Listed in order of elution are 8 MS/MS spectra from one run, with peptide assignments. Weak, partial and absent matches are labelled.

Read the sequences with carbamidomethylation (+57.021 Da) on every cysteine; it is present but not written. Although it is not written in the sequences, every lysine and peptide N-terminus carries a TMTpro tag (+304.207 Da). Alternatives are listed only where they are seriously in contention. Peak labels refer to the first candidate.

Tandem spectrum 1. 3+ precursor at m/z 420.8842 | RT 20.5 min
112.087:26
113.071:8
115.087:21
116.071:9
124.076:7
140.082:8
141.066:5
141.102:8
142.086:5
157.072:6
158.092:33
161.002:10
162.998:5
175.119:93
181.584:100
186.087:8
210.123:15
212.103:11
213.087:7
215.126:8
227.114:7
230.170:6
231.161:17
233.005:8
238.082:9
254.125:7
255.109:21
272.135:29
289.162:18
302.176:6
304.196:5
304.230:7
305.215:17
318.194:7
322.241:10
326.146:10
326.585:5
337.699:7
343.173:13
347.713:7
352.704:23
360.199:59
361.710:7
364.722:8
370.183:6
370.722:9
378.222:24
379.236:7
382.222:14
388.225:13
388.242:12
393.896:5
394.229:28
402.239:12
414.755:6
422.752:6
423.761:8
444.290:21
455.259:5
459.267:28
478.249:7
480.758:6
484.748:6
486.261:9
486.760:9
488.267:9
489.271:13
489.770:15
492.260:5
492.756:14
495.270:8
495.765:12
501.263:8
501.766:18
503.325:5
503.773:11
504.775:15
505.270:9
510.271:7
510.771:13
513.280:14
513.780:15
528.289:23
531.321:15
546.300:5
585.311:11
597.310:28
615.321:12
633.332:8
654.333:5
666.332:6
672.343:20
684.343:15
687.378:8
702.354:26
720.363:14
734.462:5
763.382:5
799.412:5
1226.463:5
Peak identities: 175.119 y1 +R, 289.162 y2 +N, 360.199 y3 +A, 459.267 y4 +V, 231.161 b1^2 +R, 318.194 b3^2 +SS, 158.092 y1-NH3, 272.135 y2-NH3, 343.173 y3-NH3, 528.289 y5-H3PO4, 615.321 y6-H3PO4, 702.354 y7-H3PO4, 531.321 b2-NH3, 352.704 b4-H3PO4^2, 402.239 b5-H3PO4^2, 388.225 precursor-H3PO4^3, 112.087 imm(R-NH3), 305.215 whole tag
Sequences that fit:
1. RSSS[Phospho]VANR, probability 75%
2. RSS[Phospho]SVANR, probability 10%
3. RS[Phospho]SSVANR, probability 10%
The peaks do not settle the modification site.
Species: Plasmodium falciparum
Precursor neutral mass: 1259.631 Da

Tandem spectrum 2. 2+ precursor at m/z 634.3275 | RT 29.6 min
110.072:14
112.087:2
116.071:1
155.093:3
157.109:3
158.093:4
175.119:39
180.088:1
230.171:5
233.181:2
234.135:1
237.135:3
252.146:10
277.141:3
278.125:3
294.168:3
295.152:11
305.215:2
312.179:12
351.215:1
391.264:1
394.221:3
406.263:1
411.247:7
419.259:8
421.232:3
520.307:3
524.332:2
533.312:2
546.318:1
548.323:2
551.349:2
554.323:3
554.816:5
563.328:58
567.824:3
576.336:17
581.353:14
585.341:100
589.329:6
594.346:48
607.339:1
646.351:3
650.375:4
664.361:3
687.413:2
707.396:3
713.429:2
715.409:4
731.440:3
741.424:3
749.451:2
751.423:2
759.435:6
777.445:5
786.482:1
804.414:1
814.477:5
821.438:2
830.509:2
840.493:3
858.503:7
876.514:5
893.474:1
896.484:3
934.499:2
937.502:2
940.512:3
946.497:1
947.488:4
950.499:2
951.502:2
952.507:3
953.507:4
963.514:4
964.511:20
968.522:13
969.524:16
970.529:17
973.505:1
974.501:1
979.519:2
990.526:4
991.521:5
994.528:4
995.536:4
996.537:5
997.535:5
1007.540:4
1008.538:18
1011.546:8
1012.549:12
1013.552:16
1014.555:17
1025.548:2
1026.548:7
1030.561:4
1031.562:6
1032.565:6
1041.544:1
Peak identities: 175.119 y1 +R, 312.179 y2 +H, 411.247 y3 +V, 524.332 y4 +L, 581.353 y5 +G, 419.259 b1 +N, 520.307 b2 +T, 157.109 y1-H2O, 158.093 y1-NH3, 294.168 y2-H2O, 295.152 y2-NH3, 394.221 y3-NH3, 650.375 y6-H3PO4, 751.423 y7-H3PO4, 589.329 b3-H3PO4, 646.351 b4-H3PO4, 759.435 b5-H3PO4, 858.503 b6-H3PO4, 391.264 a1, 585.341 precursor-H3PO4^2, 110.072 imm(H), 112.087 imm(R-NH3), 305.215 whole tag
Sequences that fit:
1. NTS[Phospho]GLVHR, probability 99%
Precursor error: -0.2 ppm
Species: Plasmodium falciparum
Precursor neutral mass: 1266.640 Da

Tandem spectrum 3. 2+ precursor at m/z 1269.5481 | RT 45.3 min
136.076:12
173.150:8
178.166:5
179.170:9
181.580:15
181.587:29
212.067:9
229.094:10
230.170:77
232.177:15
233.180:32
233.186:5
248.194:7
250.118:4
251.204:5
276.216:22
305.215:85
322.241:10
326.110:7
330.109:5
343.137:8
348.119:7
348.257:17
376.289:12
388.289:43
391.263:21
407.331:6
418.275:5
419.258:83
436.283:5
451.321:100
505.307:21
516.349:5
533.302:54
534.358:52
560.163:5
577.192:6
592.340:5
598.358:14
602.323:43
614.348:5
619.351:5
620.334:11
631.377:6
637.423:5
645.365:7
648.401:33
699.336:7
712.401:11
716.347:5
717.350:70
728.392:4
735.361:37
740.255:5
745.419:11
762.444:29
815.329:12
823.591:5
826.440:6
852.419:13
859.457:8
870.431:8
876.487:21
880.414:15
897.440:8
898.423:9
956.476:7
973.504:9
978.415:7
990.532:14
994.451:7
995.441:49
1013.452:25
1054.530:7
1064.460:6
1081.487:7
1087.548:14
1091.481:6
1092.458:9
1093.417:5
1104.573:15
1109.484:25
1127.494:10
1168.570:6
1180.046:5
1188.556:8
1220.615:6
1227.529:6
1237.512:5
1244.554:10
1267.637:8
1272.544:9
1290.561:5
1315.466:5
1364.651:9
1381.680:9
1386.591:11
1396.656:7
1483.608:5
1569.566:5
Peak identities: 451.321 y1 +K, 598.358 y2 +M[Oxidation], 712.401 y3 +N, 826.440 y4 +N, 1054.530 y6 +NN, 1168.570 y7 +N, 419.258 b1 +N, 533.302 b2 +N, 815.329 b4 +S[Phospho]D, 1093.417 b6 +YD, 534.358 y2-CH4SO, 648.401 y3-CH4SO, 762.444 y4-CH4SO, 876.487 y5-CH4SO, 990.532 y6-CH4SO, 1104.573 y7-CH4SO, 1267.637 y8-CH4SO, 1381.680 y9-CH4SO, 602.323 b3-H3PO4, 717.350 b4-H3PO4, 880.414 b5-H3PO4, 995.441 b6-H3PO4, 1109.484 b7-H3PO4, 1272.544 b8-H3PO4, 1386.591 b9-H3PO4, 391.263 a1, 505.307 a2, 343.137 internal-NNN, 136.076 imm(Y), 305.215 whole tag
Sequences that fit:
1. NNS[Phospho]DYDNYNNNNNM[Oxidation]K, probability 98%
Precursor error: +1.6 ppm
Species: Plasmodium falciparum
Precursor neutral mass: 2537.082 Da

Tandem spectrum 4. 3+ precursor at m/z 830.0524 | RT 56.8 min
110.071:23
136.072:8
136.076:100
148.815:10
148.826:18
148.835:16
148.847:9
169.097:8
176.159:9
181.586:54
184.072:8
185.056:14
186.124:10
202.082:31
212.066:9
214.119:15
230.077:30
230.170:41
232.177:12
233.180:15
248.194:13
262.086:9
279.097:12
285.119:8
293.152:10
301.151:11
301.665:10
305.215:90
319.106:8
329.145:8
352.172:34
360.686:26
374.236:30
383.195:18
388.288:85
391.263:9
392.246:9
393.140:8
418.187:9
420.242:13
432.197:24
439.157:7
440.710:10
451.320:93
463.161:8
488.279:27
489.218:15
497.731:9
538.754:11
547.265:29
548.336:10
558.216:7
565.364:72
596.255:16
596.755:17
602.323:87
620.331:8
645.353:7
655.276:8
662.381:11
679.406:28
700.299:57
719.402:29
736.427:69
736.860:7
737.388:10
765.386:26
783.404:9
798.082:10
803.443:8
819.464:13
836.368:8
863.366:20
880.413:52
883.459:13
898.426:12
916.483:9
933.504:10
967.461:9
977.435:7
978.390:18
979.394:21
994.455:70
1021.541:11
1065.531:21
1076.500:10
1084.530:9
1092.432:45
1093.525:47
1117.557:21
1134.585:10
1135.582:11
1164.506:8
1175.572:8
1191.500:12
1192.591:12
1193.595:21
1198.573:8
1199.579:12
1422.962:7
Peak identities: 451.320 y1 +K, 565.364 y2 +N, 679.406 y3 +N, 736.427 y4 +G, 883.459 y5 +M[Oxidation], 1084.530 y7 +SN, 1198.573 y8 +N, 700.299 b3 +S[Phospho]NN, 863.366 b4 +Y, 978.390 b5 +D, 1092.432 b6 +N, 1191.500 b7 +V, 548.336 y2-NH3, 662.381 y3-NH3, 719.402 y4-NH3, 819.464 y5-CH4SO, 933.504 y6-CH4SO, 1134.585 y8-CH4SO, 488.279 b2-H3PO4, 602.323 b3-H3PO4, 765.386 b4-H3PO4, 880.413 b5-H3PO4, 994.455 b6-H3PO4, 1093.525 b7-H3PO4, 1192.591 b8-H3PO4, 184.072 internal-NS-H2O, 186.124 internal-NV-CO, 202.082 internal-NS, 214.119 internal-NV, 230.077 internal-DN, 262.086 internal-NM[Oxidation], 279.097 internal-YD, 301.151 internal-VNS, 319.106 internal-NM[Oxidation]G, 329.145 internal-DNV, 393.140 internal-NYD, 463.161 internal-NSNM[Oxidation], 136.076 imm(Y), 305.215 whole tag, 979.394 b5 iso1, 1135.582 y8-CH4SO iso1
Sequences that fit:
1. S[Phospho]NNYDNVVNSNM[Oxidation]GNNK, probability 99%
Precursor error: +0.3 ppm
Species: Plasmodium falciparum
Precursor neutral mass: 2487.135 Da

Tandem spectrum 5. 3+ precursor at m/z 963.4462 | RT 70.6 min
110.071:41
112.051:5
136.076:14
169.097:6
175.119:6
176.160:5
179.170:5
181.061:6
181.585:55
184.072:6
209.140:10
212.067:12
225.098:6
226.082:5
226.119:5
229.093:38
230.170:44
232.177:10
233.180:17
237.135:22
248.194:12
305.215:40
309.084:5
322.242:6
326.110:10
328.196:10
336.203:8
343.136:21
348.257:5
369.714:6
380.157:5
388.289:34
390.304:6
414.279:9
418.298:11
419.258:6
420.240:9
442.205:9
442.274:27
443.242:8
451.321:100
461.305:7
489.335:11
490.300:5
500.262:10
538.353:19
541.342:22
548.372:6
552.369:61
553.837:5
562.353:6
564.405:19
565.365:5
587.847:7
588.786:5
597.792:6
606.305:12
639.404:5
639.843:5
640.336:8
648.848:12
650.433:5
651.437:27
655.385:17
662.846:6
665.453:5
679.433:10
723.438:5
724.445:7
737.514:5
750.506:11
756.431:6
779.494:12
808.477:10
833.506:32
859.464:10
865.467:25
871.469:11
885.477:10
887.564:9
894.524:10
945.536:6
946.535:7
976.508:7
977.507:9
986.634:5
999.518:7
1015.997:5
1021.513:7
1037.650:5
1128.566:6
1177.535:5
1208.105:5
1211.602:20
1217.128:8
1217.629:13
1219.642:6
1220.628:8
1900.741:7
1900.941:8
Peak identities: 451.321 y1 +K, 552.369 y2 +T, 665.453 y3 +I, 779.494 y4 +N, 894.524 y5 +D, 442.274 b1 +H, 541.342 b2 +V, 655.385 b3 +N, 328.196 b3^2, 756.431 b4 +T, 885.477 b5 +E, 443.242 b5^2, 999.518 b6 +N, 500.262 b6^2, 1128.566 b7 +E, 369.714 b4-H2O^2, 1211.602 b8-H3PO4, 606.305 b8-H3PO4^2, 662.846 b9-H3PO4^2, 414.279 a1, 110.071 imm(H), 136.076 imm(Y), 305.215 whole tag
Sequences that fit:
1. HVNTENET[Phospho]IQNS[Phospho]YDNITK, probability 75%
2. HVNTENET[Phospho]IQNSY[Phospho]DNITK, probability 20%
The peaks do not settle the modification site.
Species: Plasmodium falciparum
Precursor neutral mass: 2887.317 Da

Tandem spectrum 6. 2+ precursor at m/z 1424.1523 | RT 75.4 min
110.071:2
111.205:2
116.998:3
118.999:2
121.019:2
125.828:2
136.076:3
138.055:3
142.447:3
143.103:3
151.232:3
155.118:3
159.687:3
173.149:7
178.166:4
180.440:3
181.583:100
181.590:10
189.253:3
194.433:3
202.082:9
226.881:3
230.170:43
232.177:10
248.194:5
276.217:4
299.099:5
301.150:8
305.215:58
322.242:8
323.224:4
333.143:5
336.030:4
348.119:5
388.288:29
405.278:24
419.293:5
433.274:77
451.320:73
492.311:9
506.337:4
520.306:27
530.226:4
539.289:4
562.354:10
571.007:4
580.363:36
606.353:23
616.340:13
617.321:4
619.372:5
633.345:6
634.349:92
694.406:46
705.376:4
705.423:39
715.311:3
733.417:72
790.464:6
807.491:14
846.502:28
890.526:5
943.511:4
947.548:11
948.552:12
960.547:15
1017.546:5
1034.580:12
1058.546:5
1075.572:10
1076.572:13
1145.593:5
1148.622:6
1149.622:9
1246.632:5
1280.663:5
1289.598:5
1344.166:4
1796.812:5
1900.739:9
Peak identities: 451.320 y1 +K, 580.363 y2 +E, 694.406 y3 +N, 807.491 y4 +I, 433.274 b1 +Q, 520.306 b2 +S, 634.349 b3 +N, 733.417 b4 +V, 846.502 b5 +L, 960.547 b6 +N, 1075.572 b7 +D, 562.354 y2-H2O, 790.464 y4-NH3, 890.526 y5-CH4SO, 947.548 y6-CH4SO, 1034.580 y7-CH4SO, 1148.622 y8-CH4SO, 616.340 b3-H2O, 617.321 b3-NH3, 943.511 b6-NH3, 1058.546 b7-NH3, 405.278 a1, 492.311 a2, 606.353 a3, 705.423 a4, 202.082 internal-SN, 301.150 internal-SNV, 136.076 imm(Y), 305.215 whole tag, 948.552 y6-CH4SO iso1, 1076.572 b7 iso1, 1149.622 y8-CH4SO iso1
Sequences that fit:
1. QSNVLNDS[Phospho]YDDNSGM[Oxidation]INEK, probability 45%
2. QSNVLNDSY[Phospho]DDNSGM[Oxidation]INEK, probability 35%
3. QSNVLNDSYDDNS[Phospho]GM[Oxidation]INEK, probability 15%
The peaks do not settle the modification site.
Species: Plasmodium falciparum
Precursor neutral mass: 2846.290 Da

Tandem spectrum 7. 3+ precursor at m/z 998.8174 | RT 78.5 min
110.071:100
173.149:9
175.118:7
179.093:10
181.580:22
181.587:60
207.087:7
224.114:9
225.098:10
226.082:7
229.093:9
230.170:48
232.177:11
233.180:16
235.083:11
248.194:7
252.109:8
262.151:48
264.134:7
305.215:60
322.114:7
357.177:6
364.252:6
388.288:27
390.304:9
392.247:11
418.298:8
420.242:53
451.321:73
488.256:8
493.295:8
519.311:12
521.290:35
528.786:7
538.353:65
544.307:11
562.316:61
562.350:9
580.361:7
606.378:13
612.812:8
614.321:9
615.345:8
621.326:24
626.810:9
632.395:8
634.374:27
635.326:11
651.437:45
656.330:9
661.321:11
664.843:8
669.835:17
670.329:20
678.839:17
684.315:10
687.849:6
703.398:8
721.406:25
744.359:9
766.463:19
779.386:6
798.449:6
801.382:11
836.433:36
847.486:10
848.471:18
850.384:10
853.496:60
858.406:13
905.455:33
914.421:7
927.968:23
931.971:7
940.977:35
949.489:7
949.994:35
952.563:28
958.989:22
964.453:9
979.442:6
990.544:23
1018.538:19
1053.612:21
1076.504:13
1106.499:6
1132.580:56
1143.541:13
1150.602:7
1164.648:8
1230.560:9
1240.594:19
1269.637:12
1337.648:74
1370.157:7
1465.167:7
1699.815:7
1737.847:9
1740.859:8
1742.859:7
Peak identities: 451.321 y1 +K, 538.353 y2 +S, 651.437 y3 +I, 766.463 y4 +D, 853.496 y5 +S, 952.563 y6 +V, 1053.612 y7 +T, 420.242 b1 +D, 521.290 b2 +T, 634.374 b3 +L, 721.406 b4 +S, 836.433 b5 +D, 1230.560 b8 +S[Phospho]LN, 684.315 b9^2 +H, 1164.648 y8-NH3, 703.398 b4-H2O, 905.455 b6-H3PO4, 1018.538 b7-H3PO4, 1132.580 b8-H3PO4, 1269.637 b9-H3PO4, 635.326 b9-H3PO4^2, 678.839 b10-H3PO4^2, 744.359 b11-H3PO4^2, 801.382 b12-H3PO4^2, 858.406 b13-H3PO4^2, 392.247 a1, 493.295 a2, 606.378 a3, 207.087 internal-HS-H2O, 224.114 internal-NH-CO, 225.098 internal-HS, 229.093 internal-NN, 252.109 internal-NH, 110.071 imm(H), 305.215 whole tag
Sequences that fit:
1. DTLSDS[Phospho]LNHSMNNQTVSDISK, probability 99%
Precursor error: +0.2 ppm
Species: Plasmodium falciparum
Precursor neutral mass: 2993.430 Da

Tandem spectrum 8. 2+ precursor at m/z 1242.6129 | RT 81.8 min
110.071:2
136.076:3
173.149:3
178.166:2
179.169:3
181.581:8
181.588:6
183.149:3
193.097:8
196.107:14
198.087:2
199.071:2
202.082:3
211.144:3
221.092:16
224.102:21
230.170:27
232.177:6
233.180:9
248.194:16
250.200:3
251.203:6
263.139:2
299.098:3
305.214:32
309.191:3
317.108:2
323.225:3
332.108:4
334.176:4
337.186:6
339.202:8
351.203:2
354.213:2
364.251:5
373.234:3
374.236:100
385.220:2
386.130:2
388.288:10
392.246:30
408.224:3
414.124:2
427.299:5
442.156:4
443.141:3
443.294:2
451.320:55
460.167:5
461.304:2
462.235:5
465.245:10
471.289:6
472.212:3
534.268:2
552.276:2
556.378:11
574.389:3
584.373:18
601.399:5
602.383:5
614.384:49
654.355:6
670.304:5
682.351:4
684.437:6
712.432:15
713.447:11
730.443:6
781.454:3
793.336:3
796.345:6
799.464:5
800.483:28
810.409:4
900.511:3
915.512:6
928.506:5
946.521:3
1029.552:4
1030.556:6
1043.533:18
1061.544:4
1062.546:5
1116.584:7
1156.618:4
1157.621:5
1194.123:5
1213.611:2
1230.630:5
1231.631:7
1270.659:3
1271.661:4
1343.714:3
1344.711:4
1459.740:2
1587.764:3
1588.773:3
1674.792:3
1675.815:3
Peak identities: 451.320 y1 +K, 614.384 y2 +Y, 713.447 y3 +V, 800.483 y4 +S, 915.512 y5 +D, 1029.552 y6 +N, 1116.584 y7 +S, 1230.630 y8 +N, 1343.714 y9 +I, 472.212 b1 +S[Phospho], 682.351 b3 +PL, 810.409 b4 +Q, 1213.611 y8-NH3, 471.289 b2-H3PO4, 584.373 b3-H3PO4, 712.432 b4-H3PO4, 799.464 b5-H3PO4, 928.506 b6-H3PO4, 1043.533 b7-H3PO4, 1156.618 b8-H3PO4, 1270.659 b9-H3PO4, 654.355 a3, 299.098 internal-SND-H2O, 317.108 internal-SND, 332.108 internal-SED, 339.202 internal-PLQ, 460.167 internal-QSED, 670.304 internal-PLQSED, 136.076 imm(Y), 305.214 whole tag, 1157.621 b8-H3PO4 iso1, 1231.631 y8 iso1, 1271.661 b9-H3PO4 iso1, 1344.711 y9 iso1
Sequences that fit:
1. S[Phospho]PLQSEDINSNDSVYK, probability 99%
Precursor error: +1.4 ppm
Species: Plasmodium falciparum
Precursor neutral mass: 2483.211 Da

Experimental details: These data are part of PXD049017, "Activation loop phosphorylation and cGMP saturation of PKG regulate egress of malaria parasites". Organism of origin: Plasmodium falciparum 3D7. Sample details: strain: 3D7; material: schizonts; treatment: compound 2 for 2 h then washout for 15 min; extract: phosphopeptides (SMOAC TiO2 and Fe-NTA), high pH reversed-phase fraction; tmt mix: PKG-GFP control, pkg T695A and pkg T695E lines (rapamycin treated), 3 biological x 2 technical replicates; fraction: 4. Cleavage enzyme: trypsin. Instrument: Orbitrap Eclipse, HCD.